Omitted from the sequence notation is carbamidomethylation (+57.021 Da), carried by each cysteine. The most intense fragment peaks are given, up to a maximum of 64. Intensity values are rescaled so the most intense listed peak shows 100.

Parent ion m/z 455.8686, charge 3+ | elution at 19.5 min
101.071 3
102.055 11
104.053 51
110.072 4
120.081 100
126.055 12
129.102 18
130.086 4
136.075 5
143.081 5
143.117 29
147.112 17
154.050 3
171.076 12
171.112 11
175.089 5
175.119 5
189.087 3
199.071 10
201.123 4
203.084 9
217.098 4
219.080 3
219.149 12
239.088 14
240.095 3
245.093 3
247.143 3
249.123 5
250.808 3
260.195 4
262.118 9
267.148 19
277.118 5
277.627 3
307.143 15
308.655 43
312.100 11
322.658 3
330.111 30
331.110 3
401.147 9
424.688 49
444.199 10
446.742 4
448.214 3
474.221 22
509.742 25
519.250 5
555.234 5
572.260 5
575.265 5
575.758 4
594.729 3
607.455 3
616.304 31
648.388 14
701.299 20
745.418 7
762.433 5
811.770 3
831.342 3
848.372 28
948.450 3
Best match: ESMAVFEQHCK
P(correct): 99%
Other candidates: none
Calculated monoisotopic mass: 1364.5853 Da
Error: -1.0 ppm
Matched intensity: 68%
Cleavages seen: 9 of 10
Protein's organism: Homo sapiens
Neutral mass: 1364.584 Da
Peak identities:
y_1+ +K 147.112
y_2+ +C 307.143
y_3+ +H 444.199
y_4+ +Q 572.260
y_5+ +E 701.299
y_6+ +F 848.372
y_6++ 424.688
y_7++ +V 474.221
y_8++ +A 509.742
y_9++ +M 575.265
y_1-H2O+ 129.102
y_1-NH3+ 130.086
y_4-NH3+ 555.234
y_6-NH3+ 831.342
b_2-H2O+ 199.071
b_3-H2O+ 330.111
b_4-H2O+ 401.147
a_1+ 102.055
a_2+ 189.087
int(AV-CO) 143.117
int(AV) 171.112
int(MA-CO) 175.089
int(MA) 203.084
int(SM) 219.080
int(VF-CO) 219.149
int(VF) 247.143
int(FE-CO) 249.123
int(FE) 277.118
imm Q 101.071
imm M 104.053
imm H 110.072
imm F 120.081

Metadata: Derived from Homo sapiens. Experimental condition: strain: HEK293; material: cells; extract: anti-FLAG immunoprecipitate; treatment: siRNA targeting FIH. The digestion used trypsin. Fragmentation used: HCD.